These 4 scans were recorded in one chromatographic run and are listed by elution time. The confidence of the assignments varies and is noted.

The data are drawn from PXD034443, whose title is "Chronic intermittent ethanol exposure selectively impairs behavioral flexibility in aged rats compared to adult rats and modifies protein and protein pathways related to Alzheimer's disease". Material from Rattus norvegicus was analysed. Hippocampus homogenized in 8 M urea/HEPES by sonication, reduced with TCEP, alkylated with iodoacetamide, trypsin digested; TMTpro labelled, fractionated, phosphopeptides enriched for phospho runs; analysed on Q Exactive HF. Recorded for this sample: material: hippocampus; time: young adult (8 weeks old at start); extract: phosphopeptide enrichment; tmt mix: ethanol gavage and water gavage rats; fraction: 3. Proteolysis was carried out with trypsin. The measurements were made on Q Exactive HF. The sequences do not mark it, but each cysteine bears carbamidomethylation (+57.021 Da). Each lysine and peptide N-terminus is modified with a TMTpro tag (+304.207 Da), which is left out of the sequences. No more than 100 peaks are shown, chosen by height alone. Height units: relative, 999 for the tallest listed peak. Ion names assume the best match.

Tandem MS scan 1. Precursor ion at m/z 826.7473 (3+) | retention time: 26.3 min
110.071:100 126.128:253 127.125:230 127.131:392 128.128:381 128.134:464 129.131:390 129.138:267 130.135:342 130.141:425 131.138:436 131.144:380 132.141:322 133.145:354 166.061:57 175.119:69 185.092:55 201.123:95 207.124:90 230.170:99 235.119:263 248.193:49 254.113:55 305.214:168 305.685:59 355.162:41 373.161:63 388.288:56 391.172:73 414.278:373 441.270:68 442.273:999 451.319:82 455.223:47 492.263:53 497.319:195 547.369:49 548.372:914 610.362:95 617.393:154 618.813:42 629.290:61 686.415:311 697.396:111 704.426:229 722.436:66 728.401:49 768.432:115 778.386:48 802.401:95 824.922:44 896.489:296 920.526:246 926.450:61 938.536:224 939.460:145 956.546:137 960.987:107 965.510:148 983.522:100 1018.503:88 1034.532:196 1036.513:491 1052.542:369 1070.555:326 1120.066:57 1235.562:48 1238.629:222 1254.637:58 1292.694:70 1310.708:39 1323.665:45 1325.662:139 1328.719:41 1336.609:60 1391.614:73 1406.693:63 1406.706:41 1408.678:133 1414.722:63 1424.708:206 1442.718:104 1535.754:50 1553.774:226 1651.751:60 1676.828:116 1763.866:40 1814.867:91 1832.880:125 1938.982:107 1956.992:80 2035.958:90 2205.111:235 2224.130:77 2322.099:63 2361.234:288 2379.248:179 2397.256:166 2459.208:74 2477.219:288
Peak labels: 451.319 [y1 +K] | 548.372 [y2 +P] | 802.401 [y4 +SS[Phospho]] | 939.460 [y5 +H] | 1036.513 [y6 +P] | 1408.678 [y10] | 442.273 [b1 +H] | 610.362 [b3 +PA] | 305.685 [b3++] | 697.396 [b4 +S] | 768.432 [b5 +A] | 896.489 [b6 +Q] | 983.522 [b7 +S] | 492.263 [b7++] | 1070.555 [b8 +S] | 1254.637 [b10 +PS] | 1442.718 [b12 +ST] | 1676.828 [b14 +PH] | 1763.866 [b15 +S] | 617.393 [y3-H3PO4] | 704.426 [y4-H3PO4] | 938.536 [y6-H3PO4] | 1018.503 [y6-H2O] | 1310.708 [y10-H3PO4] | 1938.982 [y17-H3PO4] | 965.510 [b7-H2O] | 1052.542 [b8-H2O] | 618.813 [b10-H2O++] | 1323.665 [b11-H2O] | 1424.708 [b12-H2O] | 1832.880 [b16-H3PO4] | 414.278 [a1] | 1414.722 [a12] | 185.092 [int. SP] | 207.124 [int. PH-CO] | 235.119 [int. PH] | 455.223 [int. PASAQ] | 110.071 [immonium H] | 305.214 [tag ion] | 126.128 [reporter ion] | 127.125 [reporter ion] | 127.131 [reporter ion] | 128.128 [reporter ion] | 128.134 [reporter ion] | 129.131 [reporter ion] | 129.138 [reporter ion] | 130.135 [reporter ion] | 130.141 [reporter ion] | 131.138 [reporter ion] | 131.144 [reporter ion] | 132.141 [reporter ion] | 133.145 [reporter ion]
Proposed peptide: HPASAQSSPSSTPHSS[Phospho]PK 0.99

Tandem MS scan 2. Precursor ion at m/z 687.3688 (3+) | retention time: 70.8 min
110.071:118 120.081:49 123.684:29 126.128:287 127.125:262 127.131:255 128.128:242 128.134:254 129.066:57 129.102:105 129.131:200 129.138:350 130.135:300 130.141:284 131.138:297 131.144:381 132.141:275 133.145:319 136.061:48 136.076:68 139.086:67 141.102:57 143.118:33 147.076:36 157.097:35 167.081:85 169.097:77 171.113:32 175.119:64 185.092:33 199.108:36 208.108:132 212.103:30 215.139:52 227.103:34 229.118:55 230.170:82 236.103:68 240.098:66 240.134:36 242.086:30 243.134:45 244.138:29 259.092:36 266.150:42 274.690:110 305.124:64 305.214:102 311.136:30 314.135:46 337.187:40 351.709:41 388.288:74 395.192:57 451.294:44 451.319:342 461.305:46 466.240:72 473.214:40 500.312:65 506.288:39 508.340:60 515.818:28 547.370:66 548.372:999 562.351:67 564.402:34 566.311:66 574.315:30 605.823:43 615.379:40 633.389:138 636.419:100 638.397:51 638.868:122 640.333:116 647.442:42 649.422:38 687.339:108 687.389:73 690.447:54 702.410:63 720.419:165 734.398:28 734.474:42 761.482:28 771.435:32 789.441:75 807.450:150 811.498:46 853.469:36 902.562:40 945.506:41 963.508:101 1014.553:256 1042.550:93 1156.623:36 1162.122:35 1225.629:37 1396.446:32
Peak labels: 451.319 [y1 +K] | 548.372 [y2 +P] | 274.690 [y2++] | 647.442 [y3 +V] | 734.474 [y4 +S] | 902.562 [y6 +PA] | 500.312 [y7++ +P] | 461.305 [b2 +GV] | 562.351 [b3 +T] | 633.389 [b4 +A] | 720.419 [b5 +S] | 807.450 [b6 +S] | 615.379 [b4-H2O] | 702.410 [b5-H2O] | 789.441 [b6-H2O] | 963.508 [b8-H3PO4] | 266.150 [int. PPA] | 305.214 [tag ion] | 126.128 [reporter ion] | 127.125 [reporter ion] | 127.131 [reporter ion] | 128.128 [reporter ion] | 128.134 [reporter ion] | 129.131 [reporter ion] | 129.138 [reporter ion] | 130.135 [reporter ion] | 130.141 [reporter ion] | 131.138 [reporter ion] | 131.144 [reporter ion] | 132.141 [reporter ion] | 133.145 [reporter ion]
Proposed peptide: GVTASSSS[Phospho]PPASVPK 0.85; else GVTASSS[Phospho]SPPASVPK 0.10
The peaks do not settle the modification site.

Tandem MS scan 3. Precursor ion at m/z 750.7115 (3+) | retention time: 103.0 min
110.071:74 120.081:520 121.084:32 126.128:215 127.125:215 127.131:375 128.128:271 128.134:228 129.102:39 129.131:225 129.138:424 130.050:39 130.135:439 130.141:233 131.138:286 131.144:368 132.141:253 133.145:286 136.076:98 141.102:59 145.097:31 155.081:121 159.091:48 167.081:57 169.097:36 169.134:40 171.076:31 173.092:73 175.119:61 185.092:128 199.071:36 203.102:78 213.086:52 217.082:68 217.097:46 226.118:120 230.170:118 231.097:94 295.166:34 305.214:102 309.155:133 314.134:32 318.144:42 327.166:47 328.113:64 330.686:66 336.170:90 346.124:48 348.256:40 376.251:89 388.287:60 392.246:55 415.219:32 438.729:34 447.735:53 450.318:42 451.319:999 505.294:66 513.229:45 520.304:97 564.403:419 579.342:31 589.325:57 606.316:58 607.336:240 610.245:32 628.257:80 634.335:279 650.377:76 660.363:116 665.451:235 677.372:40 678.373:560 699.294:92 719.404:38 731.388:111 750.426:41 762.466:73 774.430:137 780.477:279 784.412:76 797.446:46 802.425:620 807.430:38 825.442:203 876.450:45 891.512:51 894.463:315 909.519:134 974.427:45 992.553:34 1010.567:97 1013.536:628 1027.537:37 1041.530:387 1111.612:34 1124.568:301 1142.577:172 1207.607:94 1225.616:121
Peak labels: 451.319 [y1 +K] | 564.403 [y2 +L] | 665.451 [y3 +T] | 780.477 [y4 +D] | 909.519 [y5 +E] | 1010.567 [y6 +T] | 1111.612 [y7 +T] | 392.246 [b1 +S] | 520.304 [b2 +Q] | 607.336 [b3 +S] | 678.373 [b4 +A] | 825.442 [b5 +F] | 762.466 [y4-H2O] | 891.512 [y5-H2O] | 992.553 [y6-H2O] | 589.325 [b3-H2O] | 660.363 [b4-H2O] | 807.430 [b5-H2O] | 894.463 [b6-H3PO4] | 974.427 [b6-H2O] | 1041.530 [b7-H3PO4] | 1142.577 [b8-H3PO4] | 579.342 [a3] | 650.377 [a4] | 797.446 [a5] | 185.092 [int. TT-H2O] | 199.071 [int. DT-H2O] | 203.102 [int. TT] | 213.086 [int. TE-H2O] | 217.082 [int. DT] | 231.097 [int. TE] | 328.113 [int. TED-H2O] | 346.124 [int. TED] | 120.081 [immonium F] | 305.214 [tag ion] | 126.128 [reporter ion] | 127.125 [reporter ion] | 127.131 [reporter ion] | 128.128 [reporter ion] | 128.134 [reporter ion] | 129.131 [reporter ion] | 129.138 [reporter ion] | 130.135 [reporter ion] | 130.141 [reporter ion] | 131.138 [reporter ion] | 131.144 [reporter ion] | 132.141 [reporter ion] | 133.145 [reporter ion] | 121.084 [immonium F M+1]
Proposed peptide: SQSAFS[Phospho]FTTEDTLK 0.99

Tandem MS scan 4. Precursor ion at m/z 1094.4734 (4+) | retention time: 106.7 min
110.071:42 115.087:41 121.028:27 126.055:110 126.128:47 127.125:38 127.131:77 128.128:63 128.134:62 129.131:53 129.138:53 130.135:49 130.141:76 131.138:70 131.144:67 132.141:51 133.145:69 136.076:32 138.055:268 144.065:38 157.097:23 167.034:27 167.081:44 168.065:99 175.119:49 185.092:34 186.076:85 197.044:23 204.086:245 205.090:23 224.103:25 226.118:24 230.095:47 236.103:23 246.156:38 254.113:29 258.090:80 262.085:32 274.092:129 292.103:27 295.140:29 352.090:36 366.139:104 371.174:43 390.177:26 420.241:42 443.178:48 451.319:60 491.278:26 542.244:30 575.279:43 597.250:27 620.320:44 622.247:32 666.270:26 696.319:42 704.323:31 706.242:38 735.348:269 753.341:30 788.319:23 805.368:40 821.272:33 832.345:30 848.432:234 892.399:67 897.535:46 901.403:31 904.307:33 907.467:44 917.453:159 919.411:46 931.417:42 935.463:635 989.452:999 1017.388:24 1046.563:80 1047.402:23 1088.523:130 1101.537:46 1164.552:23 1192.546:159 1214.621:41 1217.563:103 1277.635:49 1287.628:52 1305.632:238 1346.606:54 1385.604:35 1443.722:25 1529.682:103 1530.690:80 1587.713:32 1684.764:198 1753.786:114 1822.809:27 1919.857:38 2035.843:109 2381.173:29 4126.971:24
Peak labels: 175.119 [y1 +R] | 246.156 [y2 +A] | 575.279 [y5 +AEE] | 704.323 [y6 +E] | 805.368 [y7 +T] | 892.399 [y8 +S] | 989.452 [y9 +P] | 1088.523 [y10 +V] | 1217.563 [y11 +E] | 1346.606 [y12 +E] | 1587.713 [y15 +GPS] | 1684.764 [y16 +P] | 2035.843 [y19 +PSS[Phospho]] | 420.241 [b1 +D] | 491.278 [b2 +A] | 620.320 [b3 +E] | 735.348 [b4 +D] | 848.432 [b5 +L] | 935.463 [b6 +S] | 1192.546 [b8 +PC] | 1305.632 [b9 +L] | 917.453 [b6-H2O] | 1287.628 [b9-H2O] | 907.467 [a6] | 1164.552 [a8] | 1277.635 [a9] | 157.097 [int. SP-CO] | 167.081 [int. SP-H2O] | 185.092 [int. SP] | 226.118 [int. PQ] | 230.095 [int. PC-CO] | 258.090 [int. PC] | 352.090 [int. PSS[Phospho]] | 371.174 [int. PCL] | 443.178 [int. PSEE] | 542.244 [int. PSEEV] | 597.250 [int. PGPSEE] | 706.242 [int. PSS[Phospho]PQE] | 126.128 [reporter ion] | 127.125 [reporter ion] | 127.131 [reporter ion] | 128.128 [reporter ion] | 128.134 [reporter ion] | 129.131 [reporter ion] | 129.138 [reporter ion] | 130.135 [reporter ion] | 130.141 [reporter ion] | 131.138 [reporter ion] | 131.144 [reporter ion] | 132.141 [reporter ion] | 133.145 [reporter ion]
Proposed peptide: DAEDLSPCLPSS[Phospho]PQEDTLPSS[Phospho]PGPSEEVPSTEAEEAR 0.40; else DAEDLSPCLPSSPQEDT[Phospho]LPSS[Phospho]PGPSEEVPSTEAEEAR 0.30; else DAEDLSPCLPS[Phospho]SPQEDTLPSS[Phospho]PGPSEEVPSTEAEEAR 0.10; else DAEDLSPCLPSS[Phospho]PQEDTLPS[Phospho]SPGPSEEVPSTEAEEAR 0.10
The peaks do not settle the modification site.